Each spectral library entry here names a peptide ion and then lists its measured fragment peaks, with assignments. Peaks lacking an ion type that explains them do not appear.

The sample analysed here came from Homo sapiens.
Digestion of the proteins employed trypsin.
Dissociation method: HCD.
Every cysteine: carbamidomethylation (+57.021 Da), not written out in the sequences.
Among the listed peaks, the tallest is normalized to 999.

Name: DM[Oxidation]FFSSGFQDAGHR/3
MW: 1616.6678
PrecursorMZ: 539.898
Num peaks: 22
120.081 433 imm(F)
175.119 97 y1
199.071 136 b2-CH4SO
263.070 707 b2
267.150 163 FF-CO internal
295.144 85 FF internal
369.199 163 y3
410.137 194 b3
440.236 209 y4
444.209 102 y8 2+
487.724 199 y9 2+
518.564 235 prec-CH4SO 3+
518.899 326 prec-CH4SO 3+ isotope
531.241 614 y10 2+
555.264 363 y5
604.776 682 y11 2+
678.310 972 y12 2+
678.812 999 y12 2+ isotope
683.321 236 y6
887.408 120 y8
974.442 84 y9
1061.469 237 y10
Chance of being right: 99%

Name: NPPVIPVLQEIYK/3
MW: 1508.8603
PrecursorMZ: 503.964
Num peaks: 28
129.103 373 y1-H2O
130.087 173 y1-NH3
136.076 476 imm(Y)
147.114 404 y1
169.135 418 PV-CO internal
184.109 238 a2
197.130 620 PV internal
212.104 236 b2
242.151 190 LQ internal
258.110 202 QE internal
294.183 193 PPV internal
309.157 134 b3
310.177 375 y2
310.214 144 PVI internal
371.194 478 LQE internal
391.200 310 b4-NH3
407.267 408 PPVI internal
408.226 403 b4
423.262 172 y3
495.288 120 y8 2+
521.311 999 b5
552.302 180 y4
618.361 130 b6
663.339 243 y5-NH3
680.366 374 y5
717.432 169 b7
793.445 580 y6
989.562 177 y8
Chance of being right: 99%

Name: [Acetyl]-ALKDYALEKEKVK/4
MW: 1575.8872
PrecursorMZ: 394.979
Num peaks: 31
129.102 999 y1-H2O
130.086 144 y1-NH3
136.076 290 imm(Y)
147.113 244 y1
240.134 222 EK-H2O internal
242.187 86 LK internal
244.129 68 KD internal
246.181 146 y2
251.103 245 DY-CO internal
258.145 84 EK internal
279.098 144 DY internal
350.135 89 DYA internal
357.213 222 LKD internal
371.726 183 y6-H2O 2+
374.276 107 y3
380.732 117 y6 2+
437.273 221 y7 2+
470.260 388 b4
472.793 72 y8 2+
478.229 71 KDYA internal
485.308 107 y4-H2O
503.318 177 y4
515.282 75 EKEK internal
554.324 92 y9 2+
605.331 74 a5
611.838 177 y10 2+
631.414 233 y5
633.324 157 b5
675.886 154 y11 2+
760.456 222 y6
873.536 62 y7
Chance of being right: 99%

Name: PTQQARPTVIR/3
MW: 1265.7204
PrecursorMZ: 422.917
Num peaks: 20
101.072 42 imm(Q)
112.088 26 imm(R-NH3)
158.093 41 y1-NH3
171.114 170 a2
173.130 43 TV-CO internal
175.120 271 y1
181.098 29 b2-H2O
199.109 58 b2
201.125 35 TV internal
230.115 45 TQ internal
271.178 31 y2-NH3
406.761 67 y7 2+
470.790 118 y8 2+
525.815 46 y9-H2O 2+
526.310 91 y9-NH3 2+
534.820 452 y9 2+
576.339 57 y10-H2O 2+
585.344 999 y10 2+
795.488 47 y7-NH3
923.547 48 y8-NH3
Chance of being right: 99%